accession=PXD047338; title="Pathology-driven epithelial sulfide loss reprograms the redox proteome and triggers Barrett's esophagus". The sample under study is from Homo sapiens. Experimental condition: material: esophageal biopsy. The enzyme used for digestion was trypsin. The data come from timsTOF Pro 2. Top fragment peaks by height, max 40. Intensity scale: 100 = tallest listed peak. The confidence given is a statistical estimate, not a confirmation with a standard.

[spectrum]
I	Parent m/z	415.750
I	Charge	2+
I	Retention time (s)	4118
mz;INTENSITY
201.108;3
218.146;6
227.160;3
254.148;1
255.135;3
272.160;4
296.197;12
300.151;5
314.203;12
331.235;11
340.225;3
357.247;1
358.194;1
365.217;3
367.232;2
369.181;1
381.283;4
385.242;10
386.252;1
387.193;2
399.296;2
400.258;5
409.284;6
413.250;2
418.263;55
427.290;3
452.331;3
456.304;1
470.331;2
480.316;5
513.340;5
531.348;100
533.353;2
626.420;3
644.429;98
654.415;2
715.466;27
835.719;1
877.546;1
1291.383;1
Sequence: DAISLAIK - 99%
Formula: C37H67N9O12 | Theoretical neutral mass: 829.4909 Da | Bond coverage: 5 of 7 | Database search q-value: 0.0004 | Protein match: Amyloid-beta A4 precursor protein-binding family A member 1 (APBA1, Q02410) | Position in protein: 344-351 | Organism: Homo sapiens | Observed mass: 829.485 Da | Order not fixed by the main ion series: A6-K8
Fragment matches: a3 at 272.160, b3 at 300.151, y3-NH3 at 314.203, y3 at 331.235, b4-H2O at 369.181, int(AISL) at 385.242, b4 at 387.193, y4-NH3 at 427.290, y5-H2O at 513.340, y5 at 531.348, y6-H2O at 626.420, y6 at 644.429, y7 at 715.466